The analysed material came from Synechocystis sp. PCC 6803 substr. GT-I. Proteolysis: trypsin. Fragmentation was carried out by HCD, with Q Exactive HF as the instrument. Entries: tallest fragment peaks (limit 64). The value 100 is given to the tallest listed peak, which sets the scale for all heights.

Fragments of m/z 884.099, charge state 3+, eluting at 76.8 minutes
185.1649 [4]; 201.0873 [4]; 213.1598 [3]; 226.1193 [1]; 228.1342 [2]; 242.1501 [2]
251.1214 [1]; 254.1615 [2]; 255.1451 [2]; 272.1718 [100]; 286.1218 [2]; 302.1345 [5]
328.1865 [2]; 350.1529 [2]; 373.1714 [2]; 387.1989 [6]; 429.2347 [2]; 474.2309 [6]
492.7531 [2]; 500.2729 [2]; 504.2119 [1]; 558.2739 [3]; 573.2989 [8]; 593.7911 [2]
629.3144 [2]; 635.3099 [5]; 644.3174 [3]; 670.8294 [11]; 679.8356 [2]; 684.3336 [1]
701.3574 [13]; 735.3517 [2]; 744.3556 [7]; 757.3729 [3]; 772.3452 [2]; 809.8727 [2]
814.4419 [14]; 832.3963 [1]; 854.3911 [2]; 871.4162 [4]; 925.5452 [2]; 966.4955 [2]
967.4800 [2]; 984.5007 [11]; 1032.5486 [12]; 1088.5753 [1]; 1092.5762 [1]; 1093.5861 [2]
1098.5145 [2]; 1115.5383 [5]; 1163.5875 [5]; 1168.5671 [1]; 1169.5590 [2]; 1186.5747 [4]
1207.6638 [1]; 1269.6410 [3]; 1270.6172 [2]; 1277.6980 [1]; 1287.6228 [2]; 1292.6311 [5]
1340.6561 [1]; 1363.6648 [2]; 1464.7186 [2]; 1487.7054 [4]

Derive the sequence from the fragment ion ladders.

From precursor m/z 884.099 and charge 3+, the neutral mass comes to 2649.275 Da.

y-ion series, C-terminus onward, starting at 19.018 (water plus a proton):
y2 272.1718: +253.1540 = possibly P + R (order not shown)
y3 387.1989: +115.0271 = D
y4 474.2309: +87.0320 = S
y5 573.2989: +99.0680 = V
y6 701.3574: +128.0585 = Q
y7 814.4419: +113.0845 = L/I
y9 1032.5486: +218.1067 = possibly A + F (order not shown)
y10 1163.5875: +131.0389 = M
y11 1292.6311: +129.0436 = E
y12 1363.6648: +71.0337 = A
y13 1464.7186: +101.0538 = T
Gap between the last y ion and the whole peptide (MH+): 1185.56 = a stretch of undetermined residues

b ions, from the N-terminus, starting at a proton (1.007):
b2 213.1598: +212.1525 = possibly L/I + V (order not shown)
b3 328.1865: +115.0267 = D
b4 429.2347: +101.0482 = T
b5 500.2729: +71.0382 = A
b6 629.3144: +129.0415 = E
b7 757.3729: +128.0585 = Q
b8 871.4162: +114.0433 = N
b9 984.5007: +113.0845 = L/I
b10 1115.5383: +131.0376 = M
b11 1186.5747: +71.0364 = A
b12 1287.6228: +101.0481 = T
b14 1487.7054: +200.0826 = possibly A + E (order not shown)

Sequence with mass gaps: <212.1525>DTAEQNLMATAEM<218.1067>LQVSD<253.1540>. Any L could be I.

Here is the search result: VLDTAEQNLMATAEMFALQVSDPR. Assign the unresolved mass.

212.1525: VL, 212.152 by calculation
218.1067: FA, 218.106 by calculation
253.1540: PR, 253.154 by calculation
Total: 2649.278 Da calculated, 2649.275 Da from the precursor.

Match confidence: firm
What each peak is: a2 at 185.1649; int(AE) at 201.0873; b2 at 213.1598; int(NL) at 228.1342; int(LQ) at 242.1501; y2-H2O at 254.1615; y2-NH3 at 255.1451; y2 at 272.1718; int(TAE) at 302.1345; b3 at 328.1865; int(MFA) at 350.1529; int(ATAE) at 373.1714; y3 at 387.1989; b4 at 429.2347; y4 at 474.2309; b5 at 500.2729; y5 at 573.2989; b6 at 629.3144; y6-NH3 at 684.3336; y6 at 701.3574; b7 at 757.3729; y7 at 814.4419; b8-NH3 at 854.3911; b8 at 871.4162; b9-H2O at 966.4955; b9-NH3 at 967.4800; b9 at 984.5007; y9 at 1032.5486; b10-NH3 at 1098.5145; b10 at 1115.5383; y10 at 1163.5875; b11-H2O at 1168.5671; b11-NH3 at 1169.5590; b11 at 1186.5747; b12 at 1287.6228; y11 at 1292.6311; b13-H2O at 1340.6561; y12 at 1363.6648; y13 at 1464.7186; b14 at 1487.7054